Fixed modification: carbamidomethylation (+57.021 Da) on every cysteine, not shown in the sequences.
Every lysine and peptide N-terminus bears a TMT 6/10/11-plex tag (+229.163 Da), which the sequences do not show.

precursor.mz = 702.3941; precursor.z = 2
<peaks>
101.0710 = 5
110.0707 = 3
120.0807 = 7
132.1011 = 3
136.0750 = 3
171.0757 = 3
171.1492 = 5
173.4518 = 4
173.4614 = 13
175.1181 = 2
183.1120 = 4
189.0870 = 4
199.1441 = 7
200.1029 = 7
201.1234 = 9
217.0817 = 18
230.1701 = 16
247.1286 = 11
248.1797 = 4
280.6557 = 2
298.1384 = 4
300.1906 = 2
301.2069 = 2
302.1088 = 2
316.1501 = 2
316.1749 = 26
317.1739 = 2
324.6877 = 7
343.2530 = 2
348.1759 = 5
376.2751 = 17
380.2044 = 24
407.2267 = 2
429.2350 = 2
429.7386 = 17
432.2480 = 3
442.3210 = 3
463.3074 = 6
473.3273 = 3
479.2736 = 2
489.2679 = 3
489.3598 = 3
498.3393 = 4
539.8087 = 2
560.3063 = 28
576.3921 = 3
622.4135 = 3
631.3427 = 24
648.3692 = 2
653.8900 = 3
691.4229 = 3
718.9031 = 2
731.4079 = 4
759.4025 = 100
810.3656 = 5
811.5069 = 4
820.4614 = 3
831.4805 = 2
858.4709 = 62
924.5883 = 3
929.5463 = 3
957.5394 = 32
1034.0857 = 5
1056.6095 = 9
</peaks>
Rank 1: AMGAAQVVVTDL (prob. 0.99)
Modifications: only the fixed ones
Mass error: +3.1 ppm
Share of listed intensity explained: 65%
Backbone bonds with an ion: 11 of 11
Organism: Homo sapiens
Neutral mass: 1402.774 Da
Peptide ends: one end was not made by the enzyme
Peak assignments:
  132.1011 y1+
  247.1286 y2+
  348.1759 y3+
  301.2069 b1+
  432.2480 b2+
  489.2679 b3+
  560.3063 b4+
  631.3427 b5+
  759.4025 b6+
  858.4709 b7+
  957.5394 b8+
  1056.6095 b9+
  429.2350 y4-H2O+
  731.4079 a6+
  929.5463 a8+
  171.1492 internal VV-CO
  183.1120 internal VT-H2O
  189.0870 internal TD-CO
  199.1441 internal VV
  200.1029 internal AQ
  201.1234 internal VT
  217.0817 internal TD
  298.1384 internal VTD-H2O
  300.1906 internal VVT
  316.1501 internal VTD
  101.0710 imm(Q)
  230.1701 tag ion

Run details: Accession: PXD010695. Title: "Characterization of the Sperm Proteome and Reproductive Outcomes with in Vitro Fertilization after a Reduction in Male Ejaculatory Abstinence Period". The sample is from Homo sapiens. Sample conditions: material: sperm from semen; clinical group: normal. Digestion protease: trypsin. Fragment spectra were generated by HCD and measured on Orbitrap Fusion.